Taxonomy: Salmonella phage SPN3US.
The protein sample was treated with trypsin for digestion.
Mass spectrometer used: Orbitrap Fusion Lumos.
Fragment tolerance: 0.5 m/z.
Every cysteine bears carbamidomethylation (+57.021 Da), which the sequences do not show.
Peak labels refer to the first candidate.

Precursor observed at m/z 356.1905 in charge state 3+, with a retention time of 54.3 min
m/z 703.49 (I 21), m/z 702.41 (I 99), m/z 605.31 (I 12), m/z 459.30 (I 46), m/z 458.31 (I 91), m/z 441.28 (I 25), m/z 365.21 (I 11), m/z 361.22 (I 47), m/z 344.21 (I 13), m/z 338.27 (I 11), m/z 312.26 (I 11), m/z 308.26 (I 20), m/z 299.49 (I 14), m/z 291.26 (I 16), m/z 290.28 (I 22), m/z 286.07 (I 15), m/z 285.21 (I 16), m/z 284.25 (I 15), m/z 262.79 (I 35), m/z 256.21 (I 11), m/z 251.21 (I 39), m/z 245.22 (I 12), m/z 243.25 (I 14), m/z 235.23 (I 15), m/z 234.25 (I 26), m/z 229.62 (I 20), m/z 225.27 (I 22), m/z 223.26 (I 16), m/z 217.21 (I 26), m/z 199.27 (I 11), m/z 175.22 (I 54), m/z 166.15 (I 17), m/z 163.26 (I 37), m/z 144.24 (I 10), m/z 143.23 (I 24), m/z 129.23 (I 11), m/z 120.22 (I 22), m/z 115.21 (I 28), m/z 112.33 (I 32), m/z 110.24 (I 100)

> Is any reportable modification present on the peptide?
Nope.

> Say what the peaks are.
* 110.24 = Imm-H
* 120.22 = Imm-F
* 175.22 = y1
* 344.21 = y2-NH3
* 361.22 = y2
* 365.21 = b4
* 441.28 = y3-NH3
* 458.31 = y3
* 605.31 = y4
* 702.41 = y5
* 703.49 = y5 13C

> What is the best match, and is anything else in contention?
GGLHPFPWR, probability 99%

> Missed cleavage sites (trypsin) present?
No.

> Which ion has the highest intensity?
The peak at m/z 110.24 comes from Imm-H, that is, the immonium ion of histidine.

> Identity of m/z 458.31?
Ion: y3. m/z: 458.31. Corresponds to the last 3 residues (PWR), charge 1+.

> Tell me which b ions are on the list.
b4.